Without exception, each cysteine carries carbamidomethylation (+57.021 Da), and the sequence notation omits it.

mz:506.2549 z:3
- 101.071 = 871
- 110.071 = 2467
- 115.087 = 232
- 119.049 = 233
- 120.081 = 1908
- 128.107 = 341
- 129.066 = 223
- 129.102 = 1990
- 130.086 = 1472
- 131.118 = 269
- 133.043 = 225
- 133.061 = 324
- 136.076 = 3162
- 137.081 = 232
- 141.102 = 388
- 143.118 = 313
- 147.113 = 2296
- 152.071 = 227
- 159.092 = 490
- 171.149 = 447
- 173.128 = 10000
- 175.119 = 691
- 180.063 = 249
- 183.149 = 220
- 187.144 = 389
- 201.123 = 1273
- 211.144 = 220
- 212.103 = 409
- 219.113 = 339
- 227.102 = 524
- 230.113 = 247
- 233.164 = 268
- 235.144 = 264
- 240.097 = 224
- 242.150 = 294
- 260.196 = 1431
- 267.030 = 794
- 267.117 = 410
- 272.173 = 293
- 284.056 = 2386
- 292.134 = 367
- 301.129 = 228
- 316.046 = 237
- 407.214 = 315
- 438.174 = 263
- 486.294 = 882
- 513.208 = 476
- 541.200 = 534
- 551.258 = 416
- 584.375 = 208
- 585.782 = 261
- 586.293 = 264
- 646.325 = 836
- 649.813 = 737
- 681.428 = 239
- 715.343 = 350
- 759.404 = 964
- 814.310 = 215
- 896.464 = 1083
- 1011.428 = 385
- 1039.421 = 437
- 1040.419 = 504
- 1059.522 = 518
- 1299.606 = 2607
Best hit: SLQEYHICPELK (confidence 0.99)
PTMs: only the fixed ones; Monoisotopic mass: 1515.7392 Da; Share of listed intensity explained: 65%; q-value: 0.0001; Taxon: Danio rerio; Residues whose order the peaks leave open: S1-L2, Q3-E4, P9-E10
Fragment assignments: 101.071 = Imm-Q, 110.071 = Imm-H, 129.102 = y1-H2O, 130.086 = y1-NH3, 133.043 = Imm-C(cam), 136.076 = Imm-Y, 147.113 = y1, 173.128 = a2, 201.123 = b2, 227.102 = int PE, 242.150 = int LQ, 260.196 = y2, 301.129 = int YH, 486.294 = y4, 585.782 = y9-H2O^2, 646.325 = y5, 649.813 = y10-H2O^2, 759.404 = y6, 896.464 = y7, 1059.522 = y8, 1299.606 = y10-NH3

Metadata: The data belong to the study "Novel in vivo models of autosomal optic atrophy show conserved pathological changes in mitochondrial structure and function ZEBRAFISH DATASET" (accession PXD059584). The sample analysed here came from Danio rerio. Protease for the digest: trypsin. Analysis was carried out on Q Exactive. Charge deconvolution was applied to those fragments whose charge was readable.